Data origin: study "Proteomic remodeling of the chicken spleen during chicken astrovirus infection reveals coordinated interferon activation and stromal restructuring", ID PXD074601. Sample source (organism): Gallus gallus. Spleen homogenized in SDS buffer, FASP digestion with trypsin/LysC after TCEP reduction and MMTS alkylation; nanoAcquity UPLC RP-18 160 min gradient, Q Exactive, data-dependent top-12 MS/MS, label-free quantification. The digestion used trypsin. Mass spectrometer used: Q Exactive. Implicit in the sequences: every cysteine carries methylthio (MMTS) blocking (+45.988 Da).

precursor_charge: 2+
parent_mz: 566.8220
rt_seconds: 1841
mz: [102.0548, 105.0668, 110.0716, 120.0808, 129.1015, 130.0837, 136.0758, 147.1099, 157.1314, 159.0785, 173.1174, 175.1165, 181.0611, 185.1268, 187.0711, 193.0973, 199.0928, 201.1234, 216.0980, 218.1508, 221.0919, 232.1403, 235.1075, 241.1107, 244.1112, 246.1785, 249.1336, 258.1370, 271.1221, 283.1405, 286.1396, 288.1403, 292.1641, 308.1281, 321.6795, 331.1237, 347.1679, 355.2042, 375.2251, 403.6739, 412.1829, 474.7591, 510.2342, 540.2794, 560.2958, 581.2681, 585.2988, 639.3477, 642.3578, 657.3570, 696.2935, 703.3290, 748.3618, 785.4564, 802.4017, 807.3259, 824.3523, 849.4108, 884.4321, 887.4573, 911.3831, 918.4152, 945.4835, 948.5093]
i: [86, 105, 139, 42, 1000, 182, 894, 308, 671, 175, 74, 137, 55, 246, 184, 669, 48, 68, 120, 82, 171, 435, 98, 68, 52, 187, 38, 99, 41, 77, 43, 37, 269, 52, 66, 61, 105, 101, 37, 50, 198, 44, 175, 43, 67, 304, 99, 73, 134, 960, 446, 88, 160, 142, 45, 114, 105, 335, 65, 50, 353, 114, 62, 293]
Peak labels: 147.1099: y1, 246.1785: y2, 375.2251: y3, 560.2958: y5, 657.3570: y6, 785.4564: y7, 948.5093: y8, 474.7591: y8 2+, 185.1268: b2, 887.4573: b8, 129.1015: y1-H2O, 130.0837: y1-NH3, 639.3477: y6-H2O, 157.1314: a2, 283.1405: int PGQ, 412.1829: int PGQE, 102.0548: immonium E, 136.0758: immonium Y
Possible sequences:
1) AIYKPGQEVK - confident, 99%
Molecular formula: C52H85N13O15; Calculated monoisotopic mass: 1131.6288 Da; Precursor mass error: +0.6 ppm; Share of listed intensity explained: 47%; Protein's organism: Gallus gallus; Precursor neutral mass: 1131.629 Da; Stretches of unproven order: A1-I2, G6-Q7